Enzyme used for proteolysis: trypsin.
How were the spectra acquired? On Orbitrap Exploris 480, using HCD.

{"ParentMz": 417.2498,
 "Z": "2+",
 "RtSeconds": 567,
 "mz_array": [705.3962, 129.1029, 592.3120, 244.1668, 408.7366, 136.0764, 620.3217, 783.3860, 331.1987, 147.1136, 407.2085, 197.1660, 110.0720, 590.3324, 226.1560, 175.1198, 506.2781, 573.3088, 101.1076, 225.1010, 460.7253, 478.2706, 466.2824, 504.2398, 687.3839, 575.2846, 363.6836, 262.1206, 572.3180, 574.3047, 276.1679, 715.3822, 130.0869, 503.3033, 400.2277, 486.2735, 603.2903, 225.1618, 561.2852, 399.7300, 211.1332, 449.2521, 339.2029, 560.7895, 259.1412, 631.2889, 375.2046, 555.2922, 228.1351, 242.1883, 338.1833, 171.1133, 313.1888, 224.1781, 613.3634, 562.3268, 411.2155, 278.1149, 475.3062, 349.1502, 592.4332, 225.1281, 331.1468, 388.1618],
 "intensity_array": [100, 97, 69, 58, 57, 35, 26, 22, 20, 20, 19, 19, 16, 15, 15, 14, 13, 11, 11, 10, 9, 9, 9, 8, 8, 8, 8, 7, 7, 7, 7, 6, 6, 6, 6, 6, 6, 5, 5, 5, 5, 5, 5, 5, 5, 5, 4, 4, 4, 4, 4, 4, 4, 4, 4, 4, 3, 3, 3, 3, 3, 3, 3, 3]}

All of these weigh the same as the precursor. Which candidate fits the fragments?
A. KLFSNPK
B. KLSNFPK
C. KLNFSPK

Answer: C (KLNFSPK). Tally of matched b and y ions: 7 for A, 7 for B and 10 for C.

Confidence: almost certain, 99%
Annotated peaks: 101.11 -> a1, 129.10 -> y1-H2O, 130.09 -> y1-NH3, 147.11 -> y1, 224.18 -> b2-H2O, 225.16 -> b2-NH3, 226.16 -> y2-H2O, 228.14 -> int. LN, 242.19 -> b2, 244.17 -> y2, 262.12 -> int. NF, 313.19 -> y3-H2O, 331.20 -> y3, 339.20 -> b3-NH3, 349.15 -> int. NFS, 375.20 -> int. LNF, 408.74 -> precursor-NH3 2+, 475.31 -> a4, 478.27 -> y4, 486.27 -> b4-NH3, 503.30 -> b4, 572.32 -> b5-H2O, 573.31 -> b5-NH3, 574.30 -> y5-H2O, 575.28 -> y5-NH3, 590.33 -> b5, 592.31 -> y5, 687.38 -> b6, 705.40 -> y6
Likely also present: KLSHYNVMTR, charge 3, m/z 416.89; its peaks: 175.12 -> y1, 276.17 -> y2, 407.21 -> y3, 466.28 -> b4, 506.28 -> y4, 620.32 -> y5, 783.39 -> y6